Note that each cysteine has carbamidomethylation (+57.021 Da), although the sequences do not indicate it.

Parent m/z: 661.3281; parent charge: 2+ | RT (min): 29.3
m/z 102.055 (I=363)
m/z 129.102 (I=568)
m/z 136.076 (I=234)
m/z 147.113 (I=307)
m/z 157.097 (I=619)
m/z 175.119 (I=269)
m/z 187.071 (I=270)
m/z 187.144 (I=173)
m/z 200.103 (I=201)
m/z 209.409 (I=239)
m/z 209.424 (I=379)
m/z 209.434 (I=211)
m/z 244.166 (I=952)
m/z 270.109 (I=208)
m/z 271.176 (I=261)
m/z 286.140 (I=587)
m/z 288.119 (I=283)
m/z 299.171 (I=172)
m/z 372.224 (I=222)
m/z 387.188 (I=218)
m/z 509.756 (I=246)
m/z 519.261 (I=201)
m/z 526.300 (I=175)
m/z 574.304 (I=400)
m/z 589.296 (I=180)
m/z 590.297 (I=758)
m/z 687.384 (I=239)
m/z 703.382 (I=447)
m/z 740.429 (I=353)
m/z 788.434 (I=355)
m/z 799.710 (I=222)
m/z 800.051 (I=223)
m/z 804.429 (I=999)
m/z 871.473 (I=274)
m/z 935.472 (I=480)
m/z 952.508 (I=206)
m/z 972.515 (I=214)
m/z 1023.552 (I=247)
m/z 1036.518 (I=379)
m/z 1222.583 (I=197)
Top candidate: VGETMTIAM(ox)QPK, secure, 99%
Modifications: oxidation on M9
Mass error: -0.1 ppm
Explained intensity: 69%
Backbone bonds with an ion: 11 of 11
Source protein: Cytochrome c1 (qcrC, Q0K6A7)
Location: 88-99
Protein's organism: Cupriavidus necator
Peak assignments: 147.11 = y1, 244.17 = y2, 372.22 = y3, 519.26 = y4, 590.30 = y5, 703.38 = y6, 804.43 = y7, 935.47 = y8, 1036.52 = y9, 1222.58 = y11, 157.10 = b2, 286.14 = b3, 387.19 = b4, 526.30 = y5-CH4SO, 740.43 = y7-CH4SO, 871.47 = y8-CH4SO, 972.52 = y9-CH4SO, 509.76 = y9-H2O++, 129.10 = a2, 187.07 = internal GE, 270.11 = internal GET-H2O, 288.12 = internal GET, 102.06 = E immonium

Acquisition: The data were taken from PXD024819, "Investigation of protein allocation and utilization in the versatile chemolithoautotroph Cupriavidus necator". Species: Cupriavidus necator H16. Sample details: strain: H16 (DSM 428); genome: GCA_000009285.2; material: whole cells; setting: chemostat steady state; medium: minimal medium, ammonium limitation (fructose carbon source); dilution rate: 0.20 per hour. Proteins were subjected to digestion with trypsin. The fragmentation method was HCD, and the measurements were made on Q Exactive HF.